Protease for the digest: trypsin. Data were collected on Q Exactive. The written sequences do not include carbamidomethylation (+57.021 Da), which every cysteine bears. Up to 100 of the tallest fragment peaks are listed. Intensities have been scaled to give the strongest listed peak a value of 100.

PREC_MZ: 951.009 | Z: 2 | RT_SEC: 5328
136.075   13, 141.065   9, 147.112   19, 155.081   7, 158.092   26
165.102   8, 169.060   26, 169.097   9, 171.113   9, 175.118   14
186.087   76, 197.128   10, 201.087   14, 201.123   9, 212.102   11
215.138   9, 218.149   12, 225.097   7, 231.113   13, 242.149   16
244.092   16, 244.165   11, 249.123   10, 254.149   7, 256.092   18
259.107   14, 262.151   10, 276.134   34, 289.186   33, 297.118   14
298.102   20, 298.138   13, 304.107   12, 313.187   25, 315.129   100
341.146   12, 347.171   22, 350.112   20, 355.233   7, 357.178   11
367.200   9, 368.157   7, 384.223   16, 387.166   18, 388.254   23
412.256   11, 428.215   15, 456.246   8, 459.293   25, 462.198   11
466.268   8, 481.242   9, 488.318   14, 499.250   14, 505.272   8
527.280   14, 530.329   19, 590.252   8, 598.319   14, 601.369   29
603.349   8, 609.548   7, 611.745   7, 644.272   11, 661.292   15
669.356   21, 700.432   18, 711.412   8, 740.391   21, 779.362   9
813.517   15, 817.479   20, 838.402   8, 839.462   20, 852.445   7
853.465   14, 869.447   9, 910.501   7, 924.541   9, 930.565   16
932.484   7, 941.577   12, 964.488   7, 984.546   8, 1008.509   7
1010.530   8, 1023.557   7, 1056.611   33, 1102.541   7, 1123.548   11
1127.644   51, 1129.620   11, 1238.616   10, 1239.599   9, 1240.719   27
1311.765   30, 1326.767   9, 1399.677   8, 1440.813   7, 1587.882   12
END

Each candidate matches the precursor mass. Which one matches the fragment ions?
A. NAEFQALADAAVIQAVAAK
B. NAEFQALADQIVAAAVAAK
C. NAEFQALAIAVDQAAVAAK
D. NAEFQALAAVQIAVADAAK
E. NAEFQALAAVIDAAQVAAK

B, namely NAEFQALADQIVAAAVAAK. Counting the matched b and y ions gives 16 for A, 19 for B, 15 for C, 12 for D and 13 for E.

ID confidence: confident, 99%
Matched peaks:
  147.112 y(1)
  158.092 a(2)
  169.060 b(2)-NH3
  171.113 int. VA
  186.087 b(2)
  201.087 int. AE
  201.123 y(2)-NH3
  218.149 y(2)
  242.149 int. QI
  244.092 int. DQ
  276.134 int. FQ
  289.186 y(3)
  297.118 b(3)-H2O
  298.102 b(3)-NH3
  313.187 int. QAL
  315.129 b(3)
  347.171 int. FQA
  355.233 int. IVAA
  357.178 int. DQI
  384.223 int. QALA
  388.254 y(4)
  412.256 int. QIVA
  428.215 int. LADQ
  456.246 int. DQIV
  459.293 y(5)
  462.198 b(4)
  530.329 y(6)
  590.252 b(5)
  601.369 y(7)
  644.272 b(6)-NH3
  661.292 b(6)
  700.432 y(8)
  711.412 y(15)-H2O²⁺
  813.517 y(9)
  924.541 y(10)-NH3
  941.577 y(10)
  1056.611 y(11)
  1127.644 y(12)
  1240.719 y(13)
  1311.765 y(14)